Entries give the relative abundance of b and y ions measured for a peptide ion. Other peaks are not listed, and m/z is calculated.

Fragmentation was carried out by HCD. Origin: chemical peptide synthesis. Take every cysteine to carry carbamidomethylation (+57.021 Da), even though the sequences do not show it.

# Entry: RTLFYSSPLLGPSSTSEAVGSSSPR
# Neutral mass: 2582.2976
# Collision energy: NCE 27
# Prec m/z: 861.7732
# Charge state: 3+
m/z,INTENSITY,annotation
175.1190,2,y1
258.1561,1,b2
272.1717,16,y2
341.1896,1,b5++
359.2037,19,y3
371.2401,3,b3
428.2216,3,b7++
446.2358,12,y4
476.7480,9,b8++
518.3085,10,b4
533.2678,27,y5
589.8320,8,b10++
590.2892,100,y6
618.3428,13,b11++
666.8691,3,b12++
674.8206,72,y14++
681.3719,14,b5
689.3577,47,y7
703.3313,44,y15++
710.3852,5,b13++
753.9012,2,b14++
759.8734,14,y16++
760.3948,52,y8
768.4039,9,b6
804.4250,2,b15++
847.9410,2,b16++
855.4359,43,b7
864.9418,13,y18++
889.4374,26,y9
908.4578,3,y19++
912.4623,6,b17++
947.9809,11,b18++
952.4887,2,b8
976.4694,45,y10
997.5151,4,b19++
1026.0259,2,b20++
1033.5055,1,y21++
1065.5728,66,b9
1077.5171,28,y11
1113.0579,1,b22++
1164.5491,17,y12
1178.6569,85,b10
1235.6783,61,b11
1251.5812,9,y13
1348.6339,33,y14
1405.6554,41,y15
1419.7631,4,b13
1506.7952,2,b14
1518.7395,5,y16
1607.8428,1,b15

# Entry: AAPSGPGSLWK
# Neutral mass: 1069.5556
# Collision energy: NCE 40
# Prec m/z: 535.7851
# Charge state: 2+
m/z,INTENSITY,annotation
143.0815,26,b2
147.1128,81,y1
240.1343,20,b3
327.1663,4,b4
333.1921,64,y2
344.1949,14,y6++
446.2762,18,y3
464.7480,48,y9++
481.2405,16,b6
533.3082,8,y4
590.3297,10,y5
687.3824,35,y6
744.4039,73,y7
831.4359,100,y8
928.4887,14,y9

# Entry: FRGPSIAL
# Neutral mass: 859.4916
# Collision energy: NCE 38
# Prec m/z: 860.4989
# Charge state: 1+
m/z,INTENSITY,annotation
132.1019,9,y1
203.1390,10,y2
304.1768,100,b2
361.1983,41,b3
545.2831,13,b5
658.3671,14,b6
713.4304,16,y7
729.4042,29,b7

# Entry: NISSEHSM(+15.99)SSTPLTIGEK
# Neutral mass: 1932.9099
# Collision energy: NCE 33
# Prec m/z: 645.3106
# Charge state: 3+
m/z,INTENSITY,annotation
147.1128,29,y1
228.1343,34,b2
276.1554,7,y2
315.1663,5,b3
333.1768,52,y3
379.2263,25,y7++
446.2609,32,y4
547.3086,39,y5
590.2999,2,y11++
637.7695,2,b12++
660.3926,11,y6
702.3454,33,y13++
757.4454,78,y7
766.8667,3,y14++
801.3774,2,b15++
810.3827,12,y15++
853.8987,100,y16++
858.4931,14,y8
945.5251,11,y9
1032.5571,20,y10
1179.5925,8,y11
1266.6246,13,y12